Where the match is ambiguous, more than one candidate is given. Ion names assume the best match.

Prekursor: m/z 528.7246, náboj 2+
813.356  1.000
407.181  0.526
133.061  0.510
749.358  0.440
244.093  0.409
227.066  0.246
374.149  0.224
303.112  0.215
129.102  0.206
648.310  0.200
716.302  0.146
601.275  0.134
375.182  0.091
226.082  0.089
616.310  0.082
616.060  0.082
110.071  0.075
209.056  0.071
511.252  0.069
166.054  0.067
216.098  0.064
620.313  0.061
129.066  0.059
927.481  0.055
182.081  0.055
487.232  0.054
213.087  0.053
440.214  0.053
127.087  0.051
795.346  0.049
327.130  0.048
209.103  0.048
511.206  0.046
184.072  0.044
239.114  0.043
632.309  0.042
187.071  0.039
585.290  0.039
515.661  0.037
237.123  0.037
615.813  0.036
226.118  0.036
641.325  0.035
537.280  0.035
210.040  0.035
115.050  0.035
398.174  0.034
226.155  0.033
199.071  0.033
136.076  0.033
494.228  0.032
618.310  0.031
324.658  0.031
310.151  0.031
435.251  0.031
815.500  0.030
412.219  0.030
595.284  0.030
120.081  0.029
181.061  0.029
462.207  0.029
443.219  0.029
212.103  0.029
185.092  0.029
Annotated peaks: y7 = 813.356; y7^2 = 407.181; y7-CH4SO = 749.358; b2 = 244.093; b2-NH3 = 227.066; y3 = 374.149; y2 = 303.112; int(PDNIAH) = 648.310; y6 = 716.302; y5 = 601.275; y7-CH4SO^2 = 375.182; b2-H2O = 226.082; imm(H) = 110.071; int(PDNIA) = 511.252; y1 = 166.054; a2 = 216.098; y4 = 487.232; int(PD) = 213.087; int(PDNI) = 440.214; y7-H2O = 795.346; int(PDN) = 327.130; int(AH) = 209.103; y2-CH4SO = 239.114; int(QP) = 226.118; y5-CH4SO = 537.280; y7-H2O^2 = 398.174; y3-CH4SO = 310.151; y8-H2O^2 = 462.207; int(PD-CO) = 185.092
Interpretation: DQPDNIAHM[Oxidation] [99%]
Formula: C42H65N13O17S; Calculated monoisotopic mass: 1055.4342 Da; Error: +0.4 ppm; Bond coverage: 7 of 8; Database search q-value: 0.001; Precursor neutral mass: 1055.435 Da; Residues the ladder does not order: D1-Q2

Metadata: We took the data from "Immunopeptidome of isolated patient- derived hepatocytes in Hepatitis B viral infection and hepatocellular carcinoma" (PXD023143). organism=Homo sapiens. The sample: extract: HLA-I bound peptides (immunoprecipitation). Note that the peptides were measured with no protease digestion. Spectra were acquired by HCD fragmentation; the instrument was Orbitrap Fusion Lumos.